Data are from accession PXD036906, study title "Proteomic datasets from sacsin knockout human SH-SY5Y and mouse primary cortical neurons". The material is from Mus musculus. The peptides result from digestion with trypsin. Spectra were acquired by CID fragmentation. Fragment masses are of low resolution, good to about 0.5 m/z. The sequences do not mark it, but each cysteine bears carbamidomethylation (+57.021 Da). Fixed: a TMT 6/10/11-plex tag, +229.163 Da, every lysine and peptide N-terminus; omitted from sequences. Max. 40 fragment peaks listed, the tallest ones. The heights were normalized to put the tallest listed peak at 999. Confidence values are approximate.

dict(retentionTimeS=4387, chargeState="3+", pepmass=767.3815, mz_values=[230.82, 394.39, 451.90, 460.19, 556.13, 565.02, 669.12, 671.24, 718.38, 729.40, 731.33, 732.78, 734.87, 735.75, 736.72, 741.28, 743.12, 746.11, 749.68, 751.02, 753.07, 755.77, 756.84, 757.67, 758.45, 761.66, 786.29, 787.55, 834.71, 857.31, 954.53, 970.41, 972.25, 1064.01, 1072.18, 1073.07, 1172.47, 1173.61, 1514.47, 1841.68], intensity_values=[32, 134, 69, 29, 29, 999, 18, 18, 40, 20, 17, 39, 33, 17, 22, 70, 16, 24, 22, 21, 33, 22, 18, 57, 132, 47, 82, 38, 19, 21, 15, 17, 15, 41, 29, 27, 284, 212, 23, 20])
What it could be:
  QGQQDALSDPEDVLDRER	99%
PTMs: only the fixed ones
Explained intensity: 70%
Cleavages seen: 9 of 17
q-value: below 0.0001
Measured neutral mass: 2299.123 Da
Assigned peaks:
- y_3, 460.19
- y_3++, 230.82
- y_6, 787.55
- y_6++, 394.39
- y_7++, 451.90
- y_9++, 565.02
- b_4, 671.24
- b_5, 786.29
- b_6, 857.31
- b_7, 970.41
- b_9, 1172.47
- b_17++, 1064.01
- b_9 13C, 1173.61